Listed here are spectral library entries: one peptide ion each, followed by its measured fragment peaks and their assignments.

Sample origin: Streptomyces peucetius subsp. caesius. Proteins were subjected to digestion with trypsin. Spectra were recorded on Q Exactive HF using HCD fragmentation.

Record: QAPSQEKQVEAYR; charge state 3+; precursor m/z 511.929
(110.0719,0.20)
(120.0813,0.13)
(127.0869,0.13)
(129.1025,1.00)
(130.0863,0.13)
(136.0758,0.47) [Y immonium]
(141.1022,0.11)
(147.1128,0.14)
(154.0976,0.54)
(155.0816,0.56)
(157.0972,0.15) [int. PS-CO]
(158.0927,0.12) [y1-NH3]
(172.1084,0.28) [a2]
(175.1192,0.67) [y1]
(182.0926,0.40) [b2-H2O]
(183.0765,0.11) [b2-NH3]
(183.1121,0.10)
(185.0917,0.13) [int. PS]
(186.1240,0.12)
(199.0711,0.10)
(200.1030,0.20) [b2]
(207.1126,0.17)
(209.1029,0.14)
(216.0977,0.13) [int. SQ]
(217.0815,0.12)
(225.2621,0.15)
(226.1189,0.10)
(240.1347,0.17)
(245.0764,0.30)
(253.1652,0.17)
(258.1084,0.10) [int. QE]
(270.1929,0.10)
(295.1398,0.15) [int. PSQ-H2O]
(313.1511,0.14) [int. PSQ]
(321.1548,0.10) [y2-NH3]
(338.1815,0.15) [y2]
(358.1623,0.10)
(399.2374,0.21)
(409.2203,0.40) [y3]
(426.2195,0.12)
(440.2230,0.13) [b8-H2O^2]
(442.1935,0.19) [int. PSQE]
(468.2613,0.10)
(485.2844,0.72)
(494.2352,0.10) [b5-H2O]
(496.2541,0.14)
(502.7708,0.12)
(503.2620,0.10)
(520.2457,0.10)
(538.2628,0.64) [y4]
(567.2854,0.14) [y9-NH3^2]
(596.3252,0.22)
(610.7991,0.11) [y10-NH3^2]
(619.3120,0.31) [y10^2]
(637.3306,0.57) [y5]
(659.3295,0.14) [y11-NH3^2]
(667.3619,0.27)
(667.8400,0.40) [y11^2]
(747.3868,0.09)
(748.3651,0.23) [y6-NH3]
(765.3882,0.51) [y6]
(823.4410,0.14)
(893.4789,0.27) [y7]
(1022.5205,0.16) [y8]
Confidence: almost certain, 99%

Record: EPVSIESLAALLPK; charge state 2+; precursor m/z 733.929
(120.0816,0.10)
(129.1027,0.22) [y1-H2O]
(136.0761,0.13)
(143.0825,0.08)
(147.1125,0.27) [y1]
(157.1333,0.10)
(159.1131,0.19)
(169.0977,0.33)
(169.1339,0.15)
(173.1284,0.38)
(175.1196,0.15)
(181.0977,0.18)
(183.1502,0.14)
(185.1651,0.09)
(187.1085,0.16)
(197.1288,0.15)
(199.1083,0.21) [a2]
(199.1806,0.21)
(201.1234,0.20)
(209.0915,0.33) [b2-H2O]
(211.1438,0.13)
(226.1550,0.21) [y2-H2O]
(227.1037,0.13) [b2]
(243.1342,0.08)
(244.1657,1.00) [y2]
(256.1663,0.08) [int. LAA]
(280.1654,0.38)
(301.5069,0.19)
(308.1609,0.10) [b3-H2O]
(325.1887,0.14)
(326.1712,0.18) [b3]
(330.1656,0.16) [int. SIE]
(343.2021,0.08)
(357.2503,0.31) [y3]
(367.1949,0.10)
(377.1826,0.74)
(395.1928,0.34) [b4-H2O]
(438.2698,0.18)
(439.2583,0.11)
(454.2303,0.16)
(456.2827,0.12)
(462.2740,0.20)
(470.3358,0.11) [y4]
(472.2379,0.11)
(490.2660,0.24)
(508.2810,0.11) [b5-H2O]
(514.2862,0.09)
(541.3738,0.11) [y5]
(551.3561,0.11)
(567.3145,0.16)
(569.3668,0.09)
(585.3211,0.17)
(612.4081,0.13) [y6]
(654.3490,0.15)
(680.3986,0.09)
(715.3661,0.09)
(725.4901,0.08) [y7]
(812.5234,0.24) [y8]
(846.4166,0.25)
(908.4690,0.10) [b9-H2O]
(917.4524,0.09)
(941.5663,0.54) [y9]
(1054.6531,0.10) [y10]
(1141.6798,0.22) [y11]
Confidence: almost certain, 99%

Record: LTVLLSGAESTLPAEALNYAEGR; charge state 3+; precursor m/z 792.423
(169.0974,0.33) [int. PA]
(169.1339,0.10)
(173.0922,0.09) [int. AE-CO]
(173.1289,0.07) [int. TV-CO]
(175.1192,0.17) [y1]
(183.1501,0.19) [int. LP-CO]
(185.1287,0.08) [int. AL]
(186.0875,0.07)
(187.1439,0.16) [a2]
(197.1286,0.21) [b2-H2O]
(199.1802,0.08)
(201.0867,0.13) [int. AE]
(201.1232,0.14) [int. TV]
(211.1445,0.08) [int. LP]
(212.1039,0.07)
(215.1387,0.15) [b2]
(216.0986,0.10) [int. SGA]
(218.1502,0.09)
(228.1348,0.10) [int. LN]
(232.1411,0.28) [y2]
(240.1347,0.08)
(268.1653,0.08)
(272.1718,0.10)
(282.1088,0.07)
(296.1972,0.30) [b3-H2O]
(297.1563,0.11)
(298.1403,0.26) [int. PAE]
(299.1380,0.06)
(301.4997,0.07)
(314.2097,0.14) [b3]
(345.1414,0.10) [int. SGAE]
(361.1838,0.11) [y3]
(369.1791,0.17) [int. PAEA]
(400.2319,0.19)
(409.2812,0.07) [b4-H2O]
(427.2923,0.13) [b4]
(432.2155,0.16) [y4]
(515.3201,0.07)
(545.3147,0.14)
(595.2846,0.20) [y5]
(596.2963,0.13)
(604.8156,0.12)
(610.2862,0.07)
(627.3657,0.07)
(630.3554,0.13)
(641.3713,0.06)
(709.3245,0.33) [y6]
(724.4388,0.25)
(725.4327,0.09)
(743.4351,0.10)
(756.3934,0.07)
(761.4097,0.07)
(794.4247,0.09)
(822.4120,0.26) [y7]
(869.4818,0.10)
(893.4484,0.28) [y8]
(934.5741,0.46)
(976.9348,0.07)
(1016.4153,0.12)
(1022.4884,0.19) [y9]
(1036.5680,0.08)
(1093.5266,0.17) [y10]
(1173.5638,0.07) [y11-NH3]
(1190.5819,1.00) [y11]
Confidence: almost certain, 99%

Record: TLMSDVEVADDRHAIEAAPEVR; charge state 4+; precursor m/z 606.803
(169.0973,0.04) [int. AP]
(169.1334,0.06)
(175.1195,0.15) [y1]
(183.0755,0.04)
(185.1289,0.03) [int. AI]
(185.1648,0.06)
(187.1075,0.06) [int. DV-CO]
(187.1443,1.00) [a2]
(197.1283,0.04) [b2-H2O]
(200.1016,0.03)
(203.0662,0.04) [int. SD]
(215.1019,0.05) [int. DV]
(215.1390,0.19) [b2]
(219.0794,0.04) [int. MS]
(229.1182,0.04) [int. VE]
(261.2908,0.03)
(274.1872,0.23) [y2]
(301.5081,0.11)
(302.1335,0.05) [int. SDV]
(306.1453,0.04)
(316.0948,0.04) [int. MSD-H2O]
(316.3408,0.03)
(334.1069,0.13) [int. MSD]
(343.2004,0.05)
(405.1832,0.06)
(431.1781,0.05) [int. SDVE]
(449.7535,0.12)
(473.2851,0.06)
(483.2549,0.04) [y4-NH3]
(488.2833,0.04)
(490.2906,0.05)
(500.2837,0.10) [y4]
(555.3492,0.08)
(556.3508,0.10)
(601.3260,0.05)
(624.8455,0.06) [y11^2]
(625.3422,0.07) [y11^2+i]
(642.3561,0.09) [y6]
(682.3583,0.17) [y12^2]
(686.8544,0.07)
(731.8808,0.03)
(739.8691,0.03) [y13^2]
(752.3801,0.04)
(756.4221,0.05)
(771.3922,0.12) [y7]
(775.3884,0.15) [y14^2]
(785.3750,0.04)
(802.4359,0.04)
(810.9455,0.03)
(824.9179,0.16) [y15^2]
(869.5156,0.04)
(889.4467,0.14) [y16^2]
(898.4928,0.07)
(899.4802,0.08)
(939.4742,0.07)
(955.5182,0.03) [y9]
(996.4755,0.04) [y18^2]
(996.9925,0.04)
(1040.0031,0.06) [y19^2]
(1073.5530,0.06)
(1092.5803,0.04) [y10]
(1115.4907,0.03)
(1278.5856,0.03)
(1961.0277,0.03)
Confidence: almost certain, 99%

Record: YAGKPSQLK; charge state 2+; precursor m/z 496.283
(70.0659,0.04) [P immonium]
(76.8117,0.03)
(84.0450,0.10) [Q-NH3 immonium]
(84.0814,0.17) [K-NH3 immonium]
(86.0968,0.08) [L/I immonium]
(91.0545,0.03)
(101.0715,0.17) [Q immonium]
(102.0555,0.11)
(102.2365,0.03)
(119.0501,0.03)
(129.0659,0.03) [int. AG]
(129.0916,0.04)
(129.1025,0.74) [y1-H2O]
(130.0867,0.12) [y1-NH3]
(132.5040,0.03)
(136.0758,1.00) [Y immonium]
(136.0877,0.04)
(147.1127,0.15) [y1]
(155.0817,0.10)
(173.0926,0.19)
(186.1236,0.47) [int. GK]
(201.0863,0.14)
(207.1129,0.59) [a2]
(212.1040,0.04)
(224.5343,0.06)
(224.5606,0.06)
(235.1076,0.20) [b2]
(242.1854,0.03) [y2-H2O]
(247.1072,0.05)
(250.6450,0.05)
(257.1610,0.04) [int. AGK]
(260.1971,0.05) [y2]
(267.1461,0.04)
(283.1395,0.08)
(286.6730,0.04) [y5^2]
(292.1295,0.04) [b3]
(295.1412,0.08) [int. PSQ-H2O]
(301.5114,0.07)
(313.1522,0.14) [int. PSQ]
(329.1451,0.04)
(354.1753,0.04)
(362.3761,0.03)
(370.2392,0.03)
(379.2312,0.05) [y7^2]
(387.2018,0.05)
(398.2372,0.05)
(414.7502,0.18) [y8^2]
(420.2254,0.04) [b4]
(426.2358,0.13) [int. PSQL]
(444.2515,0.03)
(475.2876,0.05) [y4]
(500.2827,0.29)
(554.3267,0.06) [y5-H2O]
(572.3404,0.78) [y5]
(611.3552,0.04)
(663.3422,0.09)
(664.3622,0.04)
(700.4326,0.04) [y6]
(732.3629,0.03) [b7]
(757.4557,0.22) [y7]
(774.3769,0.03)
(775.3696,0.03)
(827.8651,0.03)
(828.4839,0.09)
Confidence: almost certain, 99%